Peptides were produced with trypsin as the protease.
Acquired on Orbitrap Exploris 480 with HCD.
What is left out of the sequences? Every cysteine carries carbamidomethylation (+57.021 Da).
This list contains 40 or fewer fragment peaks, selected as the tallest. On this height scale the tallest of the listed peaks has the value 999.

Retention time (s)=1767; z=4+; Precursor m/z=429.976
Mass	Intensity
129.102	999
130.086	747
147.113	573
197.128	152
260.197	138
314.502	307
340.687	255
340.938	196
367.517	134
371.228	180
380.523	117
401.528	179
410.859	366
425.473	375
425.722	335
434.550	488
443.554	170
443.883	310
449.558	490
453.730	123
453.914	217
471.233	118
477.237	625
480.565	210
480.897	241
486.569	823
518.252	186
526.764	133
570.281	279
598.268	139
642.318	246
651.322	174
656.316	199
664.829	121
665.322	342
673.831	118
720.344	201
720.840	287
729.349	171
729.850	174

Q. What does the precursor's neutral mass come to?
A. 1715.875 Da. Working: subtract the proton mass 1.00728 from the m/z, then multiply by 4.

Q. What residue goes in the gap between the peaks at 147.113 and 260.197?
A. Here the gap is 113.084, a match for leucine or isoleucine (L/I) with its residue mass of 113.084.

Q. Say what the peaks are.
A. {"147.113": "y1 +K", "260.197": "y2 +L", "453.914": "y10+++", "340.687": "y10++++", "314.502": "b7+++", "410.859": "b9+++ +EC", "665.322": "b10++ +V", "443.883": "b10+++", "729.349": "b11++ +Q", "486.569": "b11+++", "129.102": "y1-H2O", "130.086": "y1-NH3", "371.228": "y3-NH3", "526.764": "b8-H2O++", "656.316": "b10-H2O++", "720.344": "b11-H2O++", "720.840": "b11-NH3++", "425.473": "prec-H2O++++", "425.722": "prec-NH3++++", "340.938": "y10++++ isotope", "729.850": "b11++ isotope"}

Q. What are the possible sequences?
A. {"ELDRRRDECVQLK": "almost certain"}